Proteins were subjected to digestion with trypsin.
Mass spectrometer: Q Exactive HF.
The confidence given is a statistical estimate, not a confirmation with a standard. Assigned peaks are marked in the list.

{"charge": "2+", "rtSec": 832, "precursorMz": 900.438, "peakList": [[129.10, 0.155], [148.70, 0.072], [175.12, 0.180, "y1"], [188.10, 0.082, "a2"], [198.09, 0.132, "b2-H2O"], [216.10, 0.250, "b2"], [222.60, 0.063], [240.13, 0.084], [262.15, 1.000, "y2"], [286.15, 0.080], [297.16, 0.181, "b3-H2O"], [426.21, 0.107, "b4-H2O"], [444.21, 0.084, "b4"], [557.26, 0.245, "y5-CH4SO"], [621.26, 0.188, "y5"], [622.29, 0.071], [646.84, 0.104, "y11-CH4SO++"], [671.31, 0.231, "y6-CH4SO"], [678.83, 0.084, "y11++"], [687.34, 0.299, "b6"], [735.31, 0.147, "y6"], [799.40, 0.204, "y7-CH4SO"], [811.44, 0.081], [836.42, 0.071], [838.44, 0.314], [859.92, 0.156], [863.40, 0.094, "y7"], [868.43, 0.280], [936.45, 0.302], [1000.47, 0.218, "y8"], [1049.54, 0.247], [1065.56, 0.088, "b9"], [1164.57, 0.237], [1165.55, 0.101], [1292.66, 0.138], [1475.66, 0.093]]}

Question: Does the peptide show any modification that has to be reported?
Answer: Yes. What should be reported: oxidation on M12.

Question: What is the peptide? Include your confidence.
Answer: NTVEKDIHKNPM(ox)DSR
Reliability: confident

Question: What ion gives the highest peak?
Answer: The peak at m/z 262.15 is assigned to y2, which represents the last 2 residues (SR), charge 1+.

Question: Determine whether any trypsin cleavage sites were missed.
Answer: n = 2; after K5 and K9.

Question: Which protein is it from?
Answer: DNA-directed RNA polymerase subunit beta (rpoB, Q04IK6, Streptococcus pneumoniae), residues 219 to 233.

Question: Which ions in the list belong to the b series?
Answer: b2, b4, b6 and b9.